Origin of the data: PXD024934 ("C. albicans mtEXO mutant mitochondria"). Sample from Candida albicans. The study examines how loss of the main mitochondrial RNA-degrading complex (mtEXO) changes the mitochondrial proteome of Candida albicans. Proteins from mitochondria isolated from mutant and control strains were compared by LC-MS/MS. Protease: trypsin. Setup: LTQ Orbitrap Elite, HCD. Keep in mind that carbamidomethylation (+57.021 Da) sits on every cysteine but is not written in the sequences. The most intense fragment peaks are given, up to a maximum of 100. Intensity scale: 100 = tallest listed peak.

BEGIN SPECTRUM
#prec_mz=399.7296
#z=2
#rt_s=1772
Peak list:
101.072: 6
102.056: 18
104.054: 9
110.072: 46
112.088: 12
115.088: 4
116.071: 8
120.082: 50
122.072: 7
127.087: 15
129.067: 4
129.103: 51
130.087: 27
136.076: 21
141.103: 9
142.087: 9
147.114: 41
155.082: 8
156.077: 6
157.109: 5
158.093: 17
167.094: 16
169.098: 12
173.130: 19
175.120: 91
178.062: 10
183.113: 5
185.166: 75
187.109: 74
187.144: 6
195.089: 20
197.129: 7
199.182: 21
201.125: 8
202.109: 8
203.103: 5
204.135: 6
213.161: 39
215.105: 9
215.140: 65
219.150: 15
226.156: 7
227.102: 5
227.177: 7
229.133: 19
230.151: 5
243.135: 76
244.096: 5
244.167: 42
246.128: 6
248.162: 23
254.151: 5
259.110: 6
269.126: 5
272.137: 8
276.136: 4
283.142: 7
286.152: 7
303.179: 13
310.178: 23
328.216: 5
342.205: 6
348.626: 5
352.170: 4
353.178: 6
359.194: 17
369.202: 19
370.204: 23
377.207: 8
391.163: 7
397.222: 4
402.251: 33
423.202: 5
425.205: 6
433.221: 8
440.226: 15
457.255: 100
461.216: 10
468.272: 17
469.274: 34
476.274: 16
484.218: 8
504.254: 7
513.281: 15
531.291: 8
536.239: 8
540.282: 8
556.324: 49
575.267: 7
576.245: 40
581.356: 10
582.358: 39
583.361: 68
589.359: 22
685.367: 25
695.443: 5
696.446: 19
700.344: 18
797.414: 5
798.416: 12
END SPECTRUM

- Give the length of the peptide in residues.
  7 amino acid residues.

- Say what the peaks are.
  175.120  y_1
457.255  y_4
229.133  y_4^2+
556.324  y_5
685.367  y_6
243.135  b_2
342.205  b_3
157.109  y_1-H2O
158.093  y_1-NH3
272.137  y_2-NH3
440.226  y_4-NH3
215.140  a_2
283.142  int. PAN
102.056  imm(E)
112.088  imm(R-NH3)

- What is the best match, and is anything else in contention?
  1) IEVPANR 90%

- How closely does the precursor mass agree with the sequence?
  By calculation the m/z is 399.7271, which means an error of +6.4 ppm.

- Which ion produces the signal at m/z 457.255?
  m/z 457.255 is identified as y_4, representing the last 4 residues (PANR), charge 1+.

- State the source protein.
  Phenylalanine--tRNA ligase beta subunit (FRS1, O13432), residues 54 to 60; it is shared, with other genes numbering 1.

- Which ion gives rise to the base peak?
  At m/z 457.255: y_4, corresponding to the last 4 residues (PANR), charge 1+.